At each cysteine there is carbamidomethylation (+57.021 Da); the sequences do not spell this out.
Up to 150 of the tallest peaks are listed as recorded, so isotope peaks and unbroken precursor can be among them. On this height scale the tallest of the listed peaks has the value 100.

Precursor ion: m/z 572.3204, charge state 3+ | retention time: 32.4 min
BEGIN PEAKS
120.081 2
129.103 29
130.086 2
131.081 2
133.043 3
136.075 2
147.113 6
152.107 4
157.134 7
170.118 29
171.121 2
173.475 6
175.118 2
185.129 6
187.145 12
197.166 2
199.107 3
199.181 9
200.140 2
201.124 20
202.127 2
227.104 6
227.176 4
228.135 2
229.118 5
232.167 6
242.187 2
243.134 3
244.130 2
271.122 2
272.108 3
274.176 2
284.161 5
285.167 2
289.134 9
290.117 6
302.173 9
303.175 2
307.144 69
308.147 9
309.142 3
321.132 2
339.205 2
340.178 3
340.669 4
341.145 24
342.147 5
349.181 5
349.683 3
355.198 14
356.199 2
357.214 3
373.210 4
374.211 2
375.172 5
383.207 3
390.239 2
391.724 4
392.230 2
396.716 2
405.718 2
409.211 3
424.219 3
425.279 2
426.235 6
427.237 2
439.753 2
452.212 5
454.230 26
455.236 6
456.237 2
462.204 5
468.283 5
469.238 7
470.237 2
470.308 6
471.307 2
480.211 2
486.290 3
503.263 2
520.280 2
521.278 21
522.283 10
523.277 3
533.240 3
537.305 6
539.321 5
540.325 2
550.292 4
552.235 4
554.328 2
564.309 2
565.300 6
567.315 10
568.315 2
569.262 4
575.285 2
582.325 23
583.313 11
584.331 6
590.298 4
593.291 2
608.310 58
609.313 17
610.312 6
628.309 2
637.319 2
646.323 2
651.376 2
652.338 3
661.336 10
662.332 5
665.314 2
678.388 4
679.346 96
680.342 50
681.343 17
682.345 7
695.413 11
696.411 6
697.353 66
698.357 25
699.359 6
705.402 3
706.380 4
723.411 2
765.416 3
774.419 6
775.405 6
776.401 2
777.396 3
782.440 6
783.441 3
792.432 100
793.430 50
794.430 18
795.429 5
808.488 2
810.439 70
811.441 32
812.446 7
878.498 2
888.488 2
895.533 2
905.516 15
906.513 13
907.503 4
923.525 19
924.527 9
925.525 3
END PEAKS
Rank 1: DLKPENLLLASK(hib)CK, highly likely, 90%
Chemical formula: C75H131N19O24S; Monoisotopic mass: 1713.9335 Da; Mass error: +3.4 ppm; Intensity explained: 76%; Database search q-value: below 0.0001; Order not fixed by the main ion series: D1-L2, P4-E5
Identified fragments:
- y1-H2O, 129.10
- y1-NH3, 130.09
- Imm-C(cam), 133.04
- y1, 147.11
- int(LA-CO), 157.13
- int(LA), 185.13
- int(PE-CO), 199.11
- int(LL-CO), 199.18
- int(NL-CO), 200.14
- a2, 201.12
- a2 isotope, 202.13
- int(PE), 227.10
- int(LL), 227.18
- int(NL), 228.14
- b2, 229.12
- int(LK), 242.19
- int(SK(hib)-CO), 274.18
- int(SK(hib)-H2O), 284.16
- int(SK(hib)-H2O) isotope, 285.17
- y2-H2O, 289.13
- y2-NH3, 290.12
- int(SK(hib)), 302.17
- int(SK(hib)) isotope, 303.18
- y2, 307.14
- y2 isotope, 308.15
- b3-H2O, 339.21
- y5 2+, 340.18
- b6-NH3 2+, 340.67
- int(PEN), 341.15
- int(PEN) isotope, 342.15
- b6 2+, 349.18
- b6 2+ isotope, 349.68
- int(KPE), 355.20
- int(KPE) isotope, 356.20
- b3, 357.21
- int(ASK(hib)), 373.21
- int(ASK(hib)) isotope, 374.21
- int(K(hib)C), 375.17
- y6 2+, 396.72
- b7 2+, 405.72
- int(PENL), 454.23
- int(PENL) isotope, 455.24
- int(PENL) 2nd isotope, 456.24
- int(SK(hib)C), 462.20
- int(LKPE), 468.28
- int(LASK(hib)), 486.29
- y3-H2O, 503.26
- y3, 521.28
- y3 isotope, 522.28
- int(ASK(hib)C), 533.24
- b10 2+, 554.33
- b5-H2O, 565.30
- int(PENLL), 567.32
- int(PENLL) isotope, 568.32
- b5, 583.31
- y4-H2O, 590.30
- y4, 608.31
- y4 isotope, 609.31
- y4 2nd isotope, 610.31
- y5-H2O, 661.34
- y5, 679.35
- b6, 697.35
- b6 isotope, 698.36
- b6 2nd isotope, 699.36
- y6-H2O, 774.42
- y6-NH3, 775.41
- y6-NH3 isotope, 776.40
- a7, 782.44
- a7 isotope, 783.44
- y6, 792.43
- y6 isotope, 793.43
- y6 2nd isotope, 794.43
- y6 3rd isotope, 795.43
- b7, 810.44
- b7 isotope, 811.44
- b7 2nd isotope, 812.45
- y7-NH3, 888.49
- a8, 895.53
- y7, 905.52
- y7 isotope, 906.51
- b8, 923.53
- b8 isotope, 924.53
- b8 2nd isotope, 925.53

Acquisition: The sample comes from Mus musculus. enzyme=trypsin. Fragmentation by HCD; spectra measured on Q Exactive Plus.